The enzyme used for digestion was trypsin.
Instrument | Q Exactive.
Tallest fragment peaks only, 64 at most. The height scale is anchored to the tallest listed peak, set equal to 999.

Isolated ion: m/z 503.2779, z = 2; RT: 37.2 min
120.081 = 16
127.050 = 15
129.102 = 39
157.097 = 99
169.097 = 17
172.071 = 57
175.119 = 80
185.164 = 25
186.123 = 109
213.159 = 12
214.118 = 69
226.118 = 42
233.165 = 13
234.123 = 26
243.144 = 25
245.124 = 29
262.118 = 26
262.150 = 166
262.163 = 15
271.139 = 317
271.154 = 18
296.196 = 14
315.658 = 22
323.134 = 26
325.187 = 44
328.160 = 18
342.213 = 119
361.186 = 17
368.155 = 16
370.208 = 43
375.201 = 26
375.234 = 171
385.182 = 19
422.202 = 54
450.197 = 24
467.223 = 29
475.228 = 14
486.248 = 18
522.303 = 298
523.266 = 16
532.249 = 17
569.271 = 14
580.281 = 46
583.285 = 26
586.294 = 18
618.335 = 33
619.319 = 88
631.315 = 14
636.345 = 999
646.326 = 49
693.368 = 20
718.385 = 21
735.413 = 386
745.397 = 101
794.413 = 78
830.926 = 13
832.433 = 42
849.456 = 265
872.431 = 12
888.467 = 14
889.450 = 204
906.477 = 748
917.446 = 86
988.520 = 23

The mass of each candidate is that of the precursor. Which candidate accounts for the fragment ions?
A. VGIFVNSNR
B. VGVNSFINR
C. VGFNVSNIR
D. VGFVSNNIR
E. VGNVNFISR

Answer E: VGNVNFISR. Per candidate, the matched b and y ions number 4 for A, 6 for B, 4 for C, 4 for D and 12 for E.

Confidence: 0.99
Assignments: 636.35 [y5]; 906.48 [y8]; 735.41 [y6]; 271.14 [b3]; 522.30 [y4]; 849.46 [y7]; 889.45 [y8-NH3]; 375.23 [y3]; 262.15 [y2]; 342.21 [a4]; 186.12 [internal NV-CO]; 157.10 [b2]; 619.32 [y5-NH3]; 175.12 [y1]; 214.12 [internal NV]; 172.07 [internal GN]; 370.21 [b4]; 832.43 [y7-NH3]; 129.10 [a2]; 618.34 [y5-H2O]; 467.22 [b5-NH3]; 245.12 [y2-NH3]; 234.12 [internal NF-CO]; 262.12 [internal NF]; 375.20 [internal NFI]; 243.14 [a3]; 718.39 [y6-NH3]; 385.18 [internal GNVN]; 328.16 [internal NVN]; 361.19 [internal VNF]; 120.08 [imm. F]; 475.23 [internal NVNF]; 888.47 [y8-H2O]; 631.32 [b6]